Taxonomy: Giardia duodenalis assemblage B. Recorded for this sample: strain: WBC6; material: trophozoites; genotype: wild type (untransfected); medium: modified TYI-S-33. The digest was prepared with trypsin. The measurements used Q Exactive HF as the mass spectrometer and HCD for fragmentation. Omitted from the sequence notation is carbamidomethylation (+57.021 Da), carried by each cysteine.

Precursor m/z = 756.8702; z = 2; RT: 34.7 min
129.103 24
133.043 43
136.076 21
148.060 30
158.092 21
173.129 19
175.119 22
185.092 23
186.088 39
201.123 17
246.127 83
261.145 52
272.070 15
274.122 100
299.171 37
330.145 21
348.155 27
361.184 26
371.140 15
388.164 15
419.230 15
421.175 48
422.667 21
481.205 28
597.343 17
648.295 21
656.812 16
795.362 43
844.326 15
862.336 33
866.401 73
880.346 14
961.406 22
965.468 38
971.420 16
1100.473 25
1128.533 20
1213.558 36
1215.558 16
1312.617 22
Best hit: VTPSYVAFTADGER
Estimated confidence: 0.99
Alternatives: none
PTMs: none
Formula: C67H101N17O23
Theoretical neutral mass: 1511.7256 Da
Error: +0.1 ppm
Backbone bonds with an ion: 9 of 13
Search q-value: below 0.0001
Organism: Giardia duodenalis
Neutral mass: 1511.726 Da
Order not fixed by the main ion series: V1-T2, T9-D11, G12-E13
Fragment assignments: 136.076 Y immonium, 158.092 y1-NH3, 173.129 a2, 175.119 y1, 201.123 b2, 330.145 internal PSY-H2O, 348.155 internal PSY, 361.184 y3, 419.230 internal VAFT, 648.295 y6, 656.812 y12^2, 795.362 y7, 866.401 y8, 965.468 y9, 1128.533 y10, 1215.558 y11, 1312.617 y12